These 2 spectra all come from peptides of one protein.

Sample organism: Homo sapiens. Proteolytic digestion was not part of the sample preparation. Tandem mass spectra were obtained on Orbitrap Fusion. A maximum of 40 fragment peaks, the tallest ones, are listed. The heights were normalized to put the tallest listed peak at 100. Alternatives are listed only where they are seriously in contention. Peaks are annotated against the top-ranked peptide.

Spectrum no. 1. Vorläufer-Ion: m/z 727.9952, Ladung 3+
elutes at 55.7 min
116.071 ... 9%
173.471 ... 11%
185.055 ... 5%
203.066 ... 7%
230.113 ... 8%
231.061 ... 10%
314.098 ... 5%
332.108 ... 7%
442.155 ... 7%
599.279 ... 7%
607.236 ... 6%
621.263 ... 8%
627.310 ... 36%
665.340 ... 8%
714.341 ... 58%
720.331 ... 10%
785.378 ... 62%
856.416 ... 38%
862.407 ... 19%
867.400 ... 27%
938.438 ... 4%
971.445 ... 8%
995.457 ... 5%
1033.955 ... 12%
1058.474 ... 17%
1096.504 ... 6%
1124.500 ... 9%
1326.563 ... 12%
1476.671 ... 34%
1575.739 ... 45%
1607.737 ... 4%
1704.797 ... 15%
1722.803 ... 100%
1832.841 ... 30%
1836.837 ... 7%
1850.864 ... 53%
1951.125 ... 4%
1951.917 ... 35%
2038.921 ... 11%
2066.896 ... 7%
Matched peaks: y15 1722.803; y7 785.378; y6 714.341; y16 1850.864; y14 1575.739; y8 856.416; y5 627.310; y17 1951.917; y13 1476.671; y16-H2O 1832.841; b7 862.407; y10 1058.474; y15-H2O 1704.797; b11 1326.563; b18++ 1033.955; a18 2038.921; b2 231.061; y1 116.071; b9 1124.500; y9 971.445; TQ internal 230.113; b3 332.108; a2 203.066; b18 2066.896; b4-H2O 442.155; a9 1096.504; b5 607.236; b3-H2O 314.098
Rank 1: DDTQFVRFDSDAASPREEP [99%]

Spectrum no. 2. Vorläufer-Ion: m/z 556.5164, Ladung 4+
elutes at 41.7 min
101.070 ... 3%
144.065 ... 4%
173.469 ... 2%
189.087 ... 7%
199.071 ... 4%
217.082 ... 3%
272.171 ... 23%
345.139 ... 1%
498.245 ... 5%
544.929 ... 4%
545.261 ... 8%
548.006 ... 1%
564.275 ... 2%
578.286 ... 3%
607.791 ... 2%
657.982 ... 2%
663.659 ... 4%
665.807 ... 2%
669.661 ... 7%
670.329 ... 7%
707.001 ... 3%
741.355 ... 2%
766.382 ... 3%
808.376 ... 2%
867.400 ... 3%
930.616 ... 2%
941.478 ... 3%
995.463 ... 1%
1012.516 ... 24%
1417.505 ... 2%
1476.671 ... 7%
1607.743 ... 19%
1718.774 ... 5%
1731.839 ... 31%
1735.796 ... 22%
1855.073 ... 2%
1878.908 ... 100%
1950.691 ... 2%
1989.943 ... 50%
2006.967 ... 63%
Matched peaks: y16 1878.908; y17 2006.967; y17-NH3 1989.943; y15 1731.839; y9 1012.516; y2 272.171; y14+++ M+1 545.261; y13 1476.671; a2 189.087; y17+++ 669.661; y9-NH3++ 498.245; b2-H2O 199.071; y14+++ 544.929; immonium Q 101.070; y6-NH3 766.382; b2 217.082; y8 941.478; y10++ 564.275; y11++ 607.791; y14-NH3++ 808.376; b3 345.139
Rank 1: DTQFVRFDSDAASPREEPR [99%]

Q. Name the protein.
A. HLA class I histocompatibility antigen, B alpha chain (HLA-B, P01889).

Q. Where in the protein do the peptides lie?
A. DDTQFVRFDSDAASPREEP (53-71), DTQFVRFDSDAASPREEPR (54-72).

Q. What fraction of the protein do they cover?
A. The peptides cover 20 of the 362 residues, i.e. 6%.